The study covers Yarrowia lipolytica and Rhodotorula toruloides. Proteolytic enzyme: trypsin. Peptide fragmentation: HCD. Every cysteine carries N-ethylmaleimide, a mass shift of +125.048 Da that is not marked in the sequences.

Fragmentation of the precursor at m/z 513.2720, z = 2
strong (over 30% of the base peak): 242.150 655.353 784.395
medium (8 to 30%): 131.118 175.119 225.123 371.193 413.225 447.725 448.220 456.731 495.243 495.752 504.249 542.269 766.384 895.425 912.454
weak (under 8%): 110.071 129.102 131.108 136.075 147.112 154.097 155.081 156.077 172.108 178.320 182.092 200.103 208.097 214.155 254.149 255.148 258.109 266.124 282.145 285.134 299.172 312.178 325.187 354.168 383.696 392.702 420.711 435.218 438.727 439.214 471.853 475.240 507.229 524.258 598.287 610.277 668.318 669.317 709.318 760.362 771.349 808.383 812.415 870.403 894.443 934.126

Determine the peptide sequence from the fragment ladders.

Precursor record: m/z 513.2720 | charge 2+ | neutral mass 1024.529 Da.

y-ion ladder, read starting at the C-terminus, from H2O plus a proton (19.018):
y1 175.119: +156.101 = R
y2 312.178: +137.059 = H
y3 413.225: +101.047 = T
y4 542.269: +129.044 = E
y5 655.353: +113.084 = L/I
y6 784.395: +129.042 = E
y7 912.454: +128.059 = Q
Last y -> MH+ (whole peptide): 113.08 = L/I

From the N-terminus, the b series, with one proton (1.007) as its origin:
b2 242.150: +241.143 = a gap consistent with L/I + Q
b3 371.193: +129.043 = E

The matched peptide is LQELETHR, calculated mass 1024.530 Da. These steps cannot tell L from I.

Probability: 0.99
Fragment assignments: 175.119 (y1 +R); 312.178 (y2 +H); 413.225 (y3 +T); 542.269 (y4 +E); 655.353 (y5 +L); 784.395 (y6 +E); 392.702 (y6(2+)); 912.454 (y7 +Q); 456.731 (y7(2+)); 242.150 (b2 +LQ); 371.193 (b3 +E); 524.258 (y4-H2O); 766.384 (y6-H2O); 383.696 (y6-H2O(2+)); 894.443 (y7-H2O); 895.425 (y7-NH3); 447.725 (y7-H2O(2+)); 448.220 (y7-NH3(2+)); 225.123 (b2-NH3); 354.168 (b3-NH3); 214.155 (a2); 258.109 (int. QE); 110.071 (immonium H)